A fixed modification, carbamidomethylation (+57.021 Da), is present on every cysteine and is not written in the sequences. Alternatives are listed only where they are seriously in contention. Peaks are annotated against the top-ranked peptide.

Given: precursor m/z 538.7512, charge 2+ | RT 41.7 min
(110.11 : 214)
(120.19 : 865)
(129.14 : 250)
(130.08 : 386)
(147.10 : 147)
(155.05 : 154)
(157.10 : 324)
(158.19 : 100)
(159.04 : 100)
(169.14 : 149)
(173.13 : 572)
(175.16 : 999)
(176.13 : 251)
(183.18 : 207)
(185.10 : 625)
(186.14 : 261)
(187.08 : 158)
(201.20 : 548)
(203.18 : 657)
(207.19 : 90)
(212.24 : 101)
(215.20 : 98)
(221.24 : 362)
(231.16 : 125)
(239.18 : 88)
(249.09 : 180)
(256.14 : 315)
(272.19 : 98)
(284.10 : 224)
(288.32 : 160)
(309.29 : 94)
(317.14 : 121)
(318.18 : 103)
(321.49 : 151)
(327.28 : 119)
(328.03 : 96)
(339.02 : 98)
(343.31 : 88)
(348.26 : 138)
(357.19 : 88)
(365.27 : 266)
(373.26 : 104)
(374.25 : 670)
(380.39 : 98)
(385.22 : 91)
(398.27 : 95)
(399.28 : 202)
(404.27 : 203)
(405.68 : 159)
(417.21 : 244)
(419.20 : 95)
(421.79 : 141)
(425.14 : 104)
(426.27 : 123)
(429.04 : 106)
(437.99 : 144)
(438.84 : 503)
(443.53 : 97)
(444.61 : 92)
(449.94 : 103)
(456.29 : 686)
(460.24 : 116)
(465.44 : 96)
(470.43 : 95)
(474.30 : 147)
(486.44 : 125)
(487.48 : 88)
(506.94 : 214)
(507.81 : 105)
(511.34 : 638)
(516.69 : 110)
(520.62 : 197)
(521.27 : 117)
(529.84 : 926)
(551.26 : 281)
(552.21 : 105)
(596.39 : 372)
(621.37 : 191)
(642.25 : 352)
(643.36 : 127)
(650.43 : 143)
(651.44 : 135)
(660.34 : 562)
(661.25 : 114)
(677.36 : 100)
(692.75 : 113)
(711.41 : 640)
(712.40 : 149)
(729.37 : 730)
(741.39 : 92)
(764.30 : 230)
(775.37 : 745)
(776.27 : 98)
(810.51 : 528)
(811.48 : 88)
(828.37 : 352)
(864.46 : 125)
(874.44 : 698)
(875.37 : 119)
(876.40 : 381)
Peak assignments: 175.16 [y1] | 317.14 [y3] | 374.25 [y4] | 511.34 [y5] | 256.14 [y5(2+)] | 642.25 [y6] | 729.37 [y7] | 876.40 [y8] | 438.84 [y8(2+)] | 201.20 [b2] | 348.26 [b3] | 157.10 [y1-H2O] | 357.19 [y4-NH3] | 183.18 [b2-H2O] | 417.21 [b4-H2O] | 173.13 [a2] | 529.84 [parent-H2O(2+)] | 110.11 [immonium H] | 120.19 [immonium F] | 643.36 [y6 13C]
Peptide call: EAFSMHGAAR (prob. 99%)
Mods: none; Formula: C45H69N15O14S; Monoisotopic mass: 1075.4869 Da; Intensity explained: 36%; Observed mass: 1075.488 Da

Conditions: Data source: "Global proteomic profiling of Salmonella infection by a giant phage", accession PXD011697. Species: Salmonella phage SPN3US. Conditions of this sample: material: cells; medium: M9CA medium with glucose. The digesting enzyme was trypsin. The measurements were made on Orbitrap Fusion Lumos. The fragment scans are low resolution (about ±0.5 m/z).